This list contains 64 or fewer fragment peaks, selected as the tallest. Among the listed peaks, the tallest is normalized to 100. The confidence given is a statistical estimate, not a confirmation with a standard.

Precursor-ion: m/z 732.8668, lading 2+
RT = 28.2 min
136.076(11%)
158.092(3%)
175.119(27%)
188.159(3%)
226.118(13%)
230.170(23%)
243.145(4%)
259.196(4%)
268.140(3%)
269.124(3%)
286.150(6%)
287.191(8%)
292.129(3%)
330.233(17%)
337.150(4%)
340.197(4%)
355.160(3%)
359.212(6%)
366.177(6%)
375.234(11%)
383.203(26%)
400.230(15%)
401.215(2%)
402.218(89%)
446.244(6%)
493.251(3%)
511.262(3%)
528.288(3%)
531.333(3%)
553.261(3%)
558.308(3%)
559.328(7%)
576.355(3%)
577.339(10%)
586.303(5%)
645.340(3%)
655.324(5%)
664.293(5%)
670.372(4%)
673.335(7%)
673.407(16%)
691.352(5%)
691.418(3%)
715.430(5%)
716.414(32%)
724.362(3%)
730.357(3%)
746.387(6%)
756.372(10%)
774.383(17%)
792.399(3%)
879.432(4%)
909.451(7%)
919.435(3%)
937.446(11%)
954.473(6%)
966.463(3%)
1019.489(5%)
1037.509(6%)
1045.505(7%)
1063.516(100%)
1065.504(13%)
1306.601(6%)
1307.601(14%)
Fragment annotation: y1 +R = 175.12, y3 +PQ = 400.23, y4 +Q = 528.29, y5 +Y = 691.35, y6 +T = 792.40, y7 +S = 879.43, y8 +S = 966.46, y9 +P = 1063.52, b1 +[TMT6plex]-G = 287.19, b2 +D = 402.22, b4 +PS = 586.30, b5 +S = 673.34, b6 +T = 774.38, b7 +Y = 937.45, b8 +Q = 1065.50, y1-17 = 158.09, y2-17 = 286.15, y3-17 = 383.20, y4-17 = 511.26, y9-18 = 1045.51, b5-18 = 655.32, b6-18 = 756.37, b7-18 = 919.44, a1 = 259.20, a4 = 558.31, a5 = 645.34, a6 = 746.39, a7 = 909.45, a8 = 1037.51, QP internal = 226.12, YQ internal = 292.13, PSSTYQ internal = 664.29, imm Y = 136.08, whole tag = 230.17
Candidates, best first: {"[TMT6plex]-GDPSSTYQPQR": "firm"}
Modified residues: a TMT 6/10/11-plex tag on the N-terminus
Backbone bonds with an ion: 9 of 10
From protein: LD03592p (Snap29, Q9W1I8)
Order not fixed by the main ion series: P9-Q10

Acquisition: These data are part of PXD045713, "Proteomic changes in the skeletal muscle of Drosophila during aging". The sample is from Drosophila melanogaster. Recorded for this sample: run type: fraction series; strain: w1118; material: thorax (skeletal muscle), male; mixed conditions: age 1 week and 8 weeks; fraction: 2. The protein sample was treated with trypsin for digestion. Instrument: Orbitrap Fusion (fragmentation by HCD).